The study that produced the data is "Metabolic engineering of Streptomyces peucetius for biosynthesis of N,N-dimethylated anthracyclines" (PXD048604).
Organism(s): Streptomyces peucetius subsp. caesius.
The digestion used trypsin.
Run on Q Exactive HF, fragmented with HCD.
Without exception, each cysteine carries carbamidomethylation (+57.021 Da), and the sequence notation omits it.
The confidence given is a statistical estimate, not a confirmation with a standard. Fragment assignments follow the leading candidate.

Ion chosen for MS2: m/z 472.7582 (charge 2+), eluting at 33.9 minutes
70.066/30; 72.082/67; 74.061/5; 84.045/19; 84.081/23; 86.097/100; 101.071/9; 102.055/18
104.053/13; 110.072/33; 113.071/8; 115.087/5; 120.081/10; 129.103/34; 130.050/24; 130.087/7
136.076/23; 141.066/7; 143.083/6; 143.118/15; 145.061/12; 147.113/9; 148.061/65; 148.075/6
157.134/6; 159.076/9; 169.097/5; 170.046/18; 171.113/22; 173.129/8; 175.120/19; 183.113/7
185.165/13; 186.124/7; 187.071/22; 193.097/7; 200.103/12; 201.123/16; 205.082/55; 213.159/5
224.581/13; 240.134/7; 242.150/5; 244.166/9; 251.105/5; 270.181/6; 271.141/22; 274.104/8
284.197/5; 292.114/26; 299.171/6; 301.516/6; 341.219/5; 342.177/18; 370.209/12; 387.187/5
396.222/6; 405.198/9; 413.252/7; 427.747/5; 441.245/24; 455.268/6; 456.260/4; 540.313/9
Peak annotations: Imm-L/I = 86.097, Imm-V = 72.082, y1 = 148.061, y2 = 205.082, y3 = 292.114, y1-H2O = 130.050, b5 = 441.245, internal-AAQ = 271.141, y2-H2O = 187.071, b2 = 171.113, Imm-E-H2O = 84.045, internal-AAQA = 342.177, Imm-E = 102.055, internal-LS = 201.123, a2 = 143.118, internal-VL-CO = 185.165, internal-AQ = 200.103, internal-SG = 145.061, b4 = 370.209, b6 = 540.313, Imm-Q = 101.071, y4 = 405.198, internal-LS-CO = 173.129, y3-H2O = 274.104, internal-LS-H2O = 183.113, a5 = 413.252, internal-QAV = 299.171, internal-AA = 143.083, b3 = 242.150, internal-VL = 213.159, internal-AA-CO = 115.087, internal-AVL = 284.197, y4-H2O = 387.187
Match: VAAQAVLSGE
Match probability: 99%
Modifications: none
Theoretical neutral mass: 943.4975 Da
Precursor error: +4.6 ppm
Share of listed intensity explained: 65%
Bonds covered: 8 of 9
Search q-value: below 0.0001
Protein: Phosphoenolpyruvate-protein phosphotransferase (ptsP, A0ABY6I2E0)
Protein's organism: Streptomyces peucetius
Observed mass: 943.502 Da
Order taken from the database: V1-A2